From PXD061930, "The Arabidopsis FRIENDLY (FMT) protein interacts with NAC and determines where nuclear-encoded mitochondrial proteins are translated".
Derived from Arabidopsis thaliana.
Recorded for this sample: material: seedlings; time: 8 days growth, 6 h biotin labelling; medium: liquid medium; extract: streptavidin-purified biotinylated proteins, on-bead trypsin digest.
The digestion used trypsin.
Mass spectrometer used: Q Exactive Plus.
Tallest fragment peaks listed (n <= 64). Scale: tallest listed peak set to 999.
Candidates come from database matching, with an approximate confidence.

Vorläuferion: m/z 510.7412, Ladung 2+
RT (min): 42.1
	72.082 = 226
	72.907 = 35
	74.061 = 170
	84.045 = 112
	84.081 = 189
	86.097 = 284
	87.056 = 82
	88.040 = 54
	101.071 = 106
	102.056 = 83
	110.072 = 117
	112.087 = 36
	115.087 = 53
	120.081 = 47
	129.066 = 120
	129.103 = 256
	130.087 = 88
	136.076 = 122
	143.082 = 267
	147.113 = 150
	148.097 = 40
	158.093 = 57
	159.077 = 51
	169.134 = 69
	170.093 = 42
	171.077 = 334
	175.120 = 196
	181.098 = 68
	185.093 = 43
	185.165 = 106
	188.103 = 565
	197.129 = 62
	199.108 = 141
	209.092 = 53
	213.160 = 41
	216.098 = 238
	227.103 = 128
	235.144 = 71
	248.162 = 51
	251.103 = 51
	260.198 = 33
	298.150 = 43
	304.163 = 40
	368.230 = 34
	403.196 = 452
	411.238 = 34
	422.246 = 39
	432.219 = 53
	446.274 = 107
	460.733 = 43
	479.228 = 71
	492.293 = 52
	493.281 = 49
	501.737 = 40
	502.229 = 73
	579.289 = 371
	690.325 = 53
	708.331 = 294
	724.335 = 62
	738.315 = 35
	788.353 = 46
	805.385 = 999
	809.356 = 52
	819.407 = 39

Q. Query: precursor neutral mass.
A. Subtract 1.00728 from the m/z and multiply the result by 2: 1019.468 Da.

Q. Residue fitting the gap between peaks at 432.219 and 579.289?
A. Difference 147.070, in line with phenylalanine (F) (residue mass 147.068).

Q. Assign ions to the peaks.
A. 175.12 [y1 +R]; 304.16 [y2 +E]; 432.22 [y3 +Q]; 579.29 [y4 +F]; 708.33 [y5 +E]; 805.39 [y6 +P]; 403.20 [y6^2]; 216.10 [b2 +NT]; 158.09 [y1-17]; 690.33 [y5-18]; 788.35 [y6-17]; 87.06 [a1]; 188.10 [a2]; 501.74 [prec-18^2]; 502.23 [prec-17^2]; 181.10 [internal TP-18]; 199.11 [internal TP]; 209.09 [internal PE-18]; 227.10 [internal PE]; 74.06 [imm T]; 84.05 [imm E-18]; 101.07 [imm Q]; 102.06 [imm E]; 112.09 [imm R-17]; 120.08 [imm F]

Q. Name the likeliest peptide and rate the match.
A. NTPEFQER
Chance of being right: 0.99

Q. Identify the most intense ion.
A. The peak at m/z 805.385 is the ion y6, which here means the last 6 residues (PEFQER), charge 1+.